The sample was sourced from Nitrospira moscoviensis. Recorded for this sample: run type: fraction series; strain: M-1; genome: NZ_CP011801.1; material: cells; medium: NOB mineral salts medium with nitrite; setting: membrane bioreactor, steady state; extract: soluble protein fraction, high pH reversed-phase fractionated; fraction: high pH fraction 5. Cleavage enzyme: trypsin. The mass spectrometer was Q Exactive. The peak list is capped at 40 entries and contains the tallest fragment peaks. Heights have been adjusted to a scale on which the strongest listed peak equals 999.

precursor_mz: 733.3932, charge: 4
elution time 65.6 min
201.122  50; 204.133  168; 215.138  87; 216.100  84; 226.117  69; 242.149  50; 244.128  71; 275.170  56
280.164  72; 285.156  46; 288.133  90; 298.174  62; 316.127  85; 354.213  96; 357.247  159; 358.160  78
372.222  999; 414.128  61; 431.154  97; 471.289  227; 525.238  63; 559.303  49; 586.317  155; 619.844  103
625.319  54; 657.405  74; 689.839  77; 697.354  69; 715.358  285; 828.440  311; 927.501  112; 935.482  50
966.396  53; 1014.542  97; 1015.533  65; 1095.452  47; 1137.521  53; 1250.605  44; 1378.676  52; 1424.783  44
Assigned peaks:
* 201.122 = internal VT
* 204.133 = y2
* 215.138 = internal TL
* 226.117 = internal PAG
* 242.149 = internal IQ
* 275.170 = y3
* 280.164 = internal PVT-18
* 288.133 = a2
* 298.174 = internal PVT
* 316.127 = b2
* 354.213 = y4-18
* 358.160 = internal EDI
* 372.222 = y4
* 431.154 = b3
* 471.289 = y5
* 525.238 = b8-17(2+)
* 586.317 = y6
* 689.839 = b11(2+)
* 697.354 = y7-18
* 715.358 = y7
* 828.440 = y8
* 927.501 = y9
* 1014.542 = y10
* 1137.521 = b9
* 1250.605 = b10
* 1378.676 = b11
* 1424.783 = y14
Proposed sequence: WEDIKQEHAIQKPVTLSVIEDVPAGK - 0.99
Mods: none
Calculated mass: 2929.5549 Da
Share of listed intensity explained: 80%
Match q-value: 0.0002
Protein: Molybdopterin molybdenumtransferase (moeA, A0A0K2GGH8)
Position in protein: 67-92
Stretches of unproven order: W1-E2, I4-A9, P13-L16, G25-K26